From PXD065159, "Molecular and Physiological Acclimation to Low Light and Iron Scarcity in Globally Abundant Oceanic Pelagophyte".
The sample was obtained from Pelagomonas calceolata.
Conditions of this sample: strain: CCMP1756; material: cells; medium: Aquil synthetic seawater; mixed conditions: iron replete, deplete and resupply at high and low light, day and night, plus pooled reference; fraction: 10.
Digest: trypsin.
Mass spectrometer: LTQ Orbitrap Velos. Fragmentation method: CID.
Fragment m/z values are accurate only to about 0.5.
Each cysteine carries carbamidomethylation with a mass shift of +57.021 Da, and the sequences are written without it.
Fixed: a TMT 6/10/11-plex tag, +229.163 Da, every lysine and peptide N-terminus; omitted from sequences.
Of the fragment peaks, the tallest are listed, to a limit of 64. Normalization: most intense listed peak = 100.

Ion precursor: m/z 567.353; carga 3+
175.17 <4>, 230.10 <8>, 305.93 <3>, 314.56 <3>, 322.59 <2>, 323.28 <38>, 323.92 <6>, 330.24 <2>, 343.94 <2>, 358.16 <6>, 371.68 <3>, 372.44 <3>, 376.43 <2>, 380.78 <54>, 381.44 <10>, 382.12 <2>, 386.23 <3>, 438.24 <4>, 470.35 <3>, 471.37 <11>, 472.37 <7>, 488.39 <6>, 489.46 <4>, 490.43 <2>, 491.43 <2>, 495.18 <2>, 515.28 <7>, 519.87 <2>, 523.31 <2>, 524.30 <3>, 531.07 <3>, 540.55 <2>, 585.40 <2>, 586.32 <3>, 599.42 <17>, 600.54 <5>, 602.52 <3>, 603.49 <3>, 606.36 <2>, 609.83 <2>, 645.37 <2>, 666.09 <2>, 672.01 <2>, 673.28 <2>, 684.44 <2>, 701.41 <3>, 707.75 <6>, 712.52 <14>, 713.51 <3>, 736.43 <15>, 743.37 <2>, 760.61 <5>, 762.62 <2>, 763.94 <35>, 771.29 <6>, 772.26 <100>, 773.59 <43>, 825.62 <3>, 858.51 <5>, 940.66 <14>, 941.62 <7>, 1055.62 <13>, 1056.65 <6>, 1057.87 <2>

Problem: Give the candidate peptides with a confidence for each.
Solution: GALQLLDDLKR
Match confidence: 99%
Alternative assignments: none

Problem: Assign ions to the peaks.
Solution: 175.17 (y1) | 323.28 (y3++) | 380.78 (y4++) | 471.37 (b3) | 599.42 (b4) | 600.54 (b4 M+1) | 672.01 (y9++) | 712.52 (b5) | 713.51 (b5 M+1) | 760.61 (y4) | 763.94 (b10++) | 825.62 (b6) | 940.66 (b7) | 941.62 (b7 M+1) | 1055.62 (b8) | 1056.65 (b8 M+1)

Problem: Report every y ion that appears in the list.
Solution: y1, y3, y4 and y9.